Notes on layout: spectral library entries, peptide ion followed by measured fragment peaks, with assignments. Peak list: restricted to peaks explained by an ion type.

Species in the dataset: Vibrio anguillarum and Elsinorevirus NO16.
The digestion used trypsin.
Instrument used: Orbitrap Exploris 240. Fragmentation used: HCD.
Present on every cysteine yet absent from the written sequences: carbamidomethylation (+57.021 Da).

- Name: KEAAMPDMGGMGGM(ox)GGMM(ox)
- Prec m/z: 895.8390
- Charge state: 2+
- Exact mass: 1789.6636
mz,Abund,Ion
104.053,81,immonium M
161.074,7,int. MG-28
166.053,100,y1
189.069,8,int. MG
213.087,13,int. PD
230.149,7,a2
233.095,10,y2-64
240.135,21,b2-18
246.092,23,int. MGG
258.145,17,b2
262.086,12,int. GGM(ox)
272.123,12,int. EAA
297.094,40,y2
311.173,7,b3-18
329.183,17,b3
344.130,8,int. MPD
354.114,7,y3
400.219,19,b4
411.136,17,y4
503.264,10,a5
531.259,72,b5
589.212,7,int. PDMGGM
672.219,11,y7
743.340,11,b7
988.427,9,b10
1233.511,7,b13
$$$$
Confidence: 90%
Alternatives: KEAAMPDMGGMGGM(ox)GGM(ox)M, 5%

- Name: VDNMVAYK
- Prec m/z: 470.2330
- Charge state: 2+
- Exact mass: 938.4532
mz,Abund,Ion
104.053,17,immonium M
129.102,66,y1-18
130.086,46,y1-17
136.075,46,immonium Y
147.113,91,y1
187.108,68,a2
202.082,9,int. DN-28
203.121,9,int. MV-28
207.114,18,int. AY-28
215.103,53,b2
218.096,23,int. NM-28
230.077,100,int. DN
231.116,13,int. MV
235.109,8,int. AY
246.091,39,int. NM
292.166,13,y2-18
302.152,17,int. MVA
310.176,95,y2
329.146,23,b3
345.160,34,int. NMV
361.117,59,int. DNM
381.213,91,y3
416.196,15,int. NMVA
443.162,17,b4-17
460.184,42,b4
480.280,45,y4
611.321,18,y5
725.363,38,y6
840.389,57,y7
$$$$
Confidence: 99%